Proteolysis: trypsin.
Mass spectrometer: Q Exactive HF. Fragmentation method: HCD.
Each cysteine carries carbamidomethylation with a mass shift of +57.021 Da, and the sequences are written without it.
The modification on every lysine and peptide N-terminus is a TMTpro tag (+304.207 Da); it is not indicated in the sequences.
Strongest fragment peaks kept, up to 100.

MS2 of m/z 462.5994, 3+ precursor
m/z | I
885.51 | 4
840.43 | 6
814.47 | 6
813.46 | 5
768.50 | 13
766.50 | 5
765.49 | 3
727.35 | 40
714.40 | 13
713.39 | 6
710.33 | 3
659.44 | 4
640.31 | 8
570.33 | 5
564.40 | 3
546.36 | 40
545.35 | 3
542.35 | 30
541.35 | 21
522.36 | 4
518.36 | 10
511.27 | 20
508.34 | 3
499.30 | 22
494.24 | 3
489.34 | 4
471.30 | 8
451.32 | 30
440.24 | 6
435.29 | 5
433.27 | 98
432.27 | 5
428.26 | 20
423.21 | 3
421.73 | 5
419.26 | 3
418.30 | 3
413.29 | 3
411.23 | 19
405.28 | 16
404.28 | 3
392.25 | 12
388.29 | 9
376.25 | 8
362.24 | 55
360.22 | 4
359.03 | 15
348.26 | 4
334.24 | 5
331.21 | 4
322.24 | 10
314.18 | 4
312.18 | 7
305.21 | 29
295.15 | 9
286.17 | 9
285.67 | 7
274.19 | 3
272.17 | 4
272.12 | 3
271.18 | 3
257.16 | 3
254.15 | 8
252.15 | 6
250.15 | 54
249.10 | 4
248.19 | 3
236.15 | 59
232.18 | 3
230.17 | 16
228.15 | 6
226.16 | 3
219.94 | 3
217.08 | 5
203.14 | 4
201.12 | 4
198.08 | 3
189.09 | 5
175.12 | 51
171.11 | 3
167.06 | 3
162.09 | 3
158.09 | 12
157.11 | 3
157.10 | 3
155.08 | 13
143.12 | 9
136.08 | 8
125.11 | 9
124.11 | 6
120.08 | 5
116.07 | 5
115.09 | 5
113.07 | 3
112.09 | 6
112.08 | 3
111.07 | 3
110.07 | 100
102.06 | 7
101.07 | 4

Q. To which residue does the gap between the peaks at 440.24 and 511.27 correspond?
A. Subtraction gives 71.03, which matches the residue mass of alanine (A) (71.04).

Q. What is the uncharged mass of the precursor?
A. 1384.776 Da, which is the difference m/z − 1.00728 multiplied by 3.

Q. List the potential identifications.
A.
1. QLLSEAQHR	99%

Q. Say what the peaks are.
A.
y1 175.12
y2 312.18
y3 440.24
y4 511.27
y5 640.31
y6 727.35
y7 840.43
b1 433.27
b2 546.36
b3 659.44
y1-H2O 157.11
y1-NH3 158.09
y2-NH3 295.15
y3-NH3 423.21
y4-NH3 494.24
y6-NH3 710.33
a1 405.28
a2 518.36
imm Q 101.07
imm E 102.06
imm H 110.07
imm R-NH3 112.09
cleaved tag 305.21

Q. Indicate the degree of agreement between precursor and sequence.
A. A theoretical m/z of 462.5989 puts the error at +1.2 ppm.

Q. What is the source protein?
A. Calmodulin-binding transcription activator 1 (CAMTA1, Q9FY74), residues 20 to 28 (other genes whose proteins hold it: 7).

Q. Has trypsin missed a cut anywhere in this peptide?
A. No, none.